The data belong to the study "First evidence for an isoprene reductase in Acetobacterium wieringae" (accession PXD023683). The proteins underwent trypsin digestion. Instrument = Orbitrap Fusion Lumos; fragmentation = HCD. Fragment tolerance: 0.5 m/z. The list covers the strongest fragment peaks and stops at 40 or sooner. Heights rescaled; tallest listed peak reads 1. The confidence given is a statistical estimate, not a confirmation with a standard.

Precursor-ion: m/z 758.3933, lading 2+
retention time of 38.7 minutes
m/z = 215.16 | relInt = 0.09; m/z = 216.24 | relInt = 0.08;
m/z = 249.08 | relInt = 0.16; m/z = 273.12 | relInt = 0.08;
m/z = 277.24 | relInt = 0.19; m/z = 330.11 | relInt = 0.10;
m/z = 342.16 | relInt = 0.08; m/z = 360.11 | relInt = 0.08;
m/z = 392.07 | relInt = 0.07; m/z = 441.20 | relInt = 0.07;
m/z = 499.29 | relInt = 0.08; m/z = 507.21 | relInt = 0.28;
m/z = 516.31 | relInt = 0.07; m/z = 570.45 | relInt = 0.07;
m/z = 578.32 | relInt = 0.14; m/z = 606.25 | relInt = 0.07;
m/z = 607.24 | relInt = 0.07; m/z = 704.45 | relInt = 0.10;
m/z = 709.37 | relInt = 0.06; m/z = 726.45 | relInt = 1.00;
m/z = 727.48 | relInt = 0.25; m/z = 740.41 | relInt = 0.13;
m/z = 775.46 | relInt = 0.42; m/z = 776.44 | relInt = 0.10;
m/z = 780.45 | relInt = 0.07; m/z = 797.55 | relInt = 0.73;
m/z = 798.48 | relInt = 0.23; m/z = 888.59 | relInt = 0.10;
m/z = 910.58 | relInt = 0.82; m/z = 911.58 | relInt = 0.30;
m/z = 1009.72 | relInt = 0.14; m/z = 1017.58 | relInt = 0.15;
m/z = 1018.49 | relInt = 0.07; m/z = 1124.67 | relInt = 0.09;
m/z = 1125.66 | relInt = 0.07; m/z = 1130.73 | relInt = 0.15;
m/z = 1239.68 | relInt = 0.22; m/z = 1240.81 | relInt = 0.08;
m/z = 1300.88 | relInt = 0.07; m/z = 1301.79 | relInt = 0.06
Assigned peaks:
516.31 y(4)
726.45 y(6) +PL
797.55 y(7) +A
910.58 y(8) +L
1009.72 y(9) +V
1124.67 y(10) +D
1239.68 y(11) +D
277.24 b(2) +FE
392.07 b(3) +D
507.21 b(4) +D
606.25 b(5) +V
499.29 y(4)-17
709.37 y(6)-17
780.45 y(7)-17
249.08 a(2)
578.32 a(5)
727.48 y(6) isotope
798.48 y(7) isotope
911.58 y(8) isotope
1125.66 y(10) isotope
1240.81 y(11) isotope
Putative IDs:
#1 FEDDVLAPLNNLR | 99%
Modified residues: none | Elemental formula: C67H106N18O22 | Mass error: -0.6 ppm | Bonds covered: 7 of 12 | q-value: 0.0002 | Measured neutral mass: 1514.772 Da